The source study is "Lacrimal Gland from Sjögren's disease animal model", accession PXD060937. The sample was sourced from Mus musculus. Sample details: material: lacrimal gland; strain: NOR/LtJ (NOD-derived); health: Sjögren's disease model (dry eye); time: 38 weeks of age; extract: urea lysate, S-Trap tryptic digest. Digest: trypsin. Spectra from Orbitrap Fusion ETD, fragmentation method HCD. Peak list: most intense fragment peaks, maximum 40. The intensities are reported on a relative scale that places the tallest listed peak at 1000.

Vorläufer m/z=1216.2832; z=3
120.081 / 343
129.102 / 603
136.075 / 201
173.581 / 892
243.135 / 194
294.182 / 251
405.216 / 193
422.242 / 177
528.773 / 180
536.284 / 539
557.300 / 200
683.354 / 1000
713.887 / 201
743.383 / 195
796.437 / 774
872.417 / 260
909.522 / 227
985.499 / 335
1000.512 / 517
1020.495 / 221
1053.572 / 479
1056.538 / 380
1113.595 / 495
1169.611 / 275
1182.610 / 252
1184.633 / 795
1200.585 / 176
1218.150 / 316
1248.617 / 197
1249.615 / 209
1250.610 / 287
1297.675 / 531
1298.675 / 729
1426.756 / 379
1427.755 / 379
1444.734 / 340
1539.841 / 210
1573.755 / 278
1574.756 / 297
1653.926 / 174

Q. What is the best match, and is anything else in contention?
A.
- KPPTFGDASVIALELLNSGYEFDEGSIIFNQFK [0.99]

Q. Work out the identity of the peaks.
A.
- y2, 294.182
- y3, 422.242
- y4, 536.284
- y5, 683.354
- y6, 796.437
- y7, 909.522
- y9, 1053.572
- y10, 1182.610
- y13, 1573.755
- b7, 743.383
- b10, 1000.512
- b11, 1113.595
- b11²⁺, 557.300
- b12, 1184.633
- b14, 1426.756
- b14²⁺, 713.887
- b15, 1539.841
- y1-H2O, 129.102
- y3-NH3, 405.216
- internal LE, 243.135
- imm. F, 120.081
- imm. Y, 136.075
- b14 13C, 1427.755
- y13 13C, 1574.756